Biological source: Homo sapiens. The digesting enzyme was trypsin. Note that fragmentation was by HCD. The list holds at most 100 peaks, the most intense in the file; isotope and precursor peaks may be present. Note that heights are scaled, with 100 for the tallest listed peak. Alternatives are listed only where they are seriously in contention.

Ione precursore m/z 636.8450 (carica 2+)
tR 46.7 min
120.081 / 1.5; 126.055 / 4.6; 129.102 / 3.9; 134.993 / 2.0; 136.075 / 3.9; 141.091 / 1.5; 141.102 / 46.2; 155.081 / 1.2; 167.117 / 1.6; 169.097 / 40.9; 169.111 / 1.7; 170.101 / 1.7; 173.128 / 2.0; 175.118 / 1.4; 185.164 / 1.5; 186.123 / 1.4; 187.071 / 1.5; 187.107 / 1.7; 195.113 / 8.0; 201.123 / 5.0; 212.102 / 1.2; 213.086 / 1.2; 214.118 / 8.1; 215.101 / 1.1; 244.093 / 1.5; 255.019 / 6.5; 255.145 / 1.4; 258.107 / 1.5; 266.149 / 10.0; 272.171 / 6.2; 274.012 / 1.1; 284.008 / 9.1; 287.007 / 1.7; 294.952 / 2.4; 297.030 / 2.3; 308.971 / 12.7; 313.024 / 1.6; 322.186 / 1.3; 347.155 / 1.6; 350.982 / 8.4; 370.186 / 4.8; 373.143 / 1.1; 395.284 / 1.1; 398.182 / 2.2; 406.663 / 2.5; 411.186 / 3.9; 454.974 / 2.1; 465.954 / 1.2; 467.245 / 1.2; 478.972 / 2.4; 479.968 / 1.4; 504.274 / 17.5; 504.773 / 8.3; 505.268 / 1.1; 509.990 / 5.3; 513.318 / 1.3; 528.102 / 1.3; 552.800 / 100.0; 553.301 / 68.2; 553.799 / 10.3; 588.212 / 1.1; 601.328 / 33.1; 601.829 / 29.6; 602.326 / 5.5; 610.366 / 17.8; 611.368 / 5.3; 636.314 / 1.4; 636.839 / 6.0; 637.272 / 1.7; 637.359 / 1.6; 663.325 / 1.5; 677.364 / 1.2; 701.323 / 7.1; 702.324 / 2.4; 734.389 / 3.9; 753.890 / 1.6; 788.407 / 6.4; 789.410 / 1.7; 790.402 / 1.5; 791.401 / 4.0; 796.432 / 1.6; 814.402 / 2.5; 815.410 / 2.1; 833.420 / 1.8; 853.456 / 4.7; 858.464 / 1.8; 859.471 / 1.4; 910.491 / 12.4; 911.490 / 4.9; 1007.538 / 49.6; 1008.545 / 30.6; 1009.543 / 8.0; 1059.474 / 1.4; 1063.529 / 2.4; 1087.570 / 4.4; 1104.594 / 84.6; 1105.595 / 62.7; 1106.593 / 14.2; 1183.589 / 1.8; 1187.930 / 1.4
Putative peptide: APPPGGWPLQPR [99%]
PTMs: none | Chemical formula: C60H89N17O14 | Theoretical neutral mass: 1271.6775 Da | Protein: Zinc finger matrin-type protein 5 (ZMAT5, Q9UDW3) | Residues: 155-166 | Neutral mass: 1271.675 Da
Ions assigned: 141.10 (a2) | 155.08 (int. PG) | 167.12 (int. PP-CO) | 169.10 (b2) | 170.10 (b2 isotope) | 175.12 (y1) | 195.11 (int. PP) | 212.10 (int. PGG) | 255.15 (y2-NH3) | 266.15 (b3) | 272.17 (y2) | 398.18 (int. PGGW) | 504.27 (y9 2+) | 504.77 (y9 2+ isotope) | 513.32 (y4) | 552.80 (y10 2+) | 553.30 (y10 2+ isotope) | 553.80 (y10 2+ 2nd isotope) | 601.33 (y11 2+) | 601.83 (y11 2+ isotope) | 602.33 (y11 2+ 2nd isotope) | 610.37 (y5) | 611.37 (y5 isotope) | 663.33 (b7) | 910.49 (y8) | 911.49 (y8 isotope) | 1007.54 (y9) | 1008.55 (y9 isotope) | 1009.54 (y9 2nd isotope) | 1087.57 (y10-NH3) | 1104.59 (y10) | 1105.60 (y10 isotope) | 1106.59 (y10 2nd isotope)